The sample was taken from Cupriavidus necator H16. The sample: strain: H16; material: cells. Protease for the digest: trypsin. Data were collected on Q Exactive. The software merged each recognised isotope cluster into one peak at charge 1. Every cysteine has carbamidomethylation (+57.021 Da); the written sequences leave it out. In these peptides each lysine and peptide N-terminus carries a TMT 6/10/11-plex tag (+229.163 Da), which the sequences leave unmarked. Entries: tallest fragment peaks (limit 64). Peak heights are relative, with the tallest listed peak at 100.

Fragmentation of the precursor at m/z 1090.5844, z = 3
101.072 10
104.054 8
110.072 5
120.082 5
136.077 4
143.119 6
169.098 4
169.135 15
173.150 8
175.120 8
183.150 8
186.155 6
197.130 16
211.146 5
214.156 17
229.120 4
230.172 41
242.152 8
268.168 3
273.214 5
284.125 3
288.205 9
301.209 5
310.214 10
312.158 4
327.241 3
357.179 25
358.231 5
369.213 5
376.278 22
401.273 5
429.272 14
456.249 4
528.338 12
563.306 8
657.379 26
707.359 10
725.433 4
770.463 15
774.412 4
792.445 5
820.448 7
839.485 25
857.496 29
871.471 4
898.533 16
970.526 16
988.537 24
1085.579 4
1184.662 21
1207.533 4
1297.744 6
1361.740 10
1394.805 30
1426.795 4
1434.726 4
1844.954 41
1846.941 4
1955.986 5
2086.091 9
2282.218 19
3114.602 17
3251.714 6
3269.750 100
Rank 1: AGAVELSMPVIQPAELWQETGRWDK, 0.99
Formula: C142[13C]8H235N35[15N]2O42S
Precursor mass error: -0.2 ppm
Matched intensity: 73%
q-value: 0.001
From protein: Proline--tRNA ligase (proS, Q0K6Q0)
Position in protein: 64-88
Measured neutral mass: 3268.731 Da
Order taken from the database: P13-E15, W17-D24
Identified fragments: 101.07 (Q immonium), 104.05 (M immonium), 169.10 (internal PA), 169.14 (internal PV-CO), 197.13 (internal PV), 214.16 (internal IQ-CO), 229.12 (internal VE), 230.17 (whole tag), 242.15 (internal IQ), 273.21 (a1), 301.21 (b1), 310.21 (internal PVI), 357.18 (internal GAVE), 358.23 (b2), 376.28 (y1), 401.27 (a3), 429.27 (b3), 528.34 (b4), 657.38 (b5), 770.46 (b6), 774.41 (y10^2), 839.49 (b7-H2O), 857.50 (b7), 970.53 (b8-H2O), 988.54 (b8), 1085.58 (b9), 1184.66 (b10), 1297.74 (b11), 1434.73 (y9), 1844.95 (y13), 1955.99 (y14-NH3), 2086.09 (y15), 2282.22 (y17), 3269.75 (prec)